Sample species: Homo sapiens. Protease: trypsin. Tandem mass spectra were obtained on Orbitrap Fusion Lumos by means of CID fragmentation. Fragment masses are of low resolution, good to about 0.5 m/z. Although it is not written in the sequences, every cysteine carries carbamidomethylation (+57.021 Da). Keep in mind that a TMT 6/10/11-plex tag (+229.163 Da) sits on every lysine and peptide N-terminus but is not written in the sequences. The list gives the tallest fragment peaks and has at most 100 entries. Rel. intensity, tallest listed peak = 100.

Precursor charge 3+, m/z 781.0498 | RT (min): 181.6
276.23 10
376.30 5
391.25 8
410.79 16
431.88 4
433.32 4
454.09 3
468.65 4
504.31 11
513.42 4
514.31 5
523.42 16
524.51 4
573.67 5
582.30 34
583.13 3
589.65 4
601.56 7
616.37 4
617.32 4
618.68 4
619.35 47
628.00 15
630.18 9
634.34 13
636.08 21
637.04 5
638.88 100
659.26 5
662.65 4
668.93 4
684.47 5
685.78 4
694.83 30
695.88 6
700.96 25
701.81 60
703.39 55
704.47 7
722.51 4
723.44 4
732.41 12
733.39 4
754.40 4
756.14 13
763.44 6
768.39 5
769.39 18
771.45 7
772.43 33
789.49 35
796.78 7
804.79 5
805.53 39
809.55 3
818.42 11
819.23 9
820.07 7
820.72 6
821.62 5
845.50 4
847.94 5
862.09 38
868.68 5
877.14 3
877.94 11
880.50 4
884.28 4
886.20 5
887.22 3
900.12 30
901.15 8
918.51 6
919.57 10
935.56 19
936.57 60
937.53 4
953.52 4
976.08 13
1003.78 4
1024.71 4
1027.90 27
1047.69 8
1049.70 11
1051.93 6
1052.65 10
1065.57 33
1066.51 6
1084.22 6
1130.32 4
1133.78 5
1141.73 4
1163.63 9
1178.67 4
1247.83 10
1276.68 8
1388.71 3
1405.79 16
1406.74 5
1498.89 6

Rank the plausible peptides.
DGPCIYNNLEFGIDLDTR (confidence 0.99)

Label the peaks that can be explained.
- y2, 276.23
- y3, 391.25
- y4, 504.31
- b8^2, 582.30
- y5, 619.35
- b9-18^2, 630.18
- b9^2, 638.88
- b10^2, 703.39
- y6, 732.41
- y6 M+1, 733.39
- b5-18, 754.40
- y7-18, 771.45
- b5, 772.43
- y7, 789.49
- b12^2, 805.53
- b13^2, 862.09
- b14^2 or y8-17, 919.57
- b6, 935.56
- y8, 936.57
- y8 M+1, 937.53
- b15^2, 976.08
- b7, 1049.70
- y9, 1065.57
- y9 M+1, 1066.51
- b17^2, 1084.22
- b8, 1163.63
- y10, 1178.67
- b9, 1276.68
- b10, 1405.79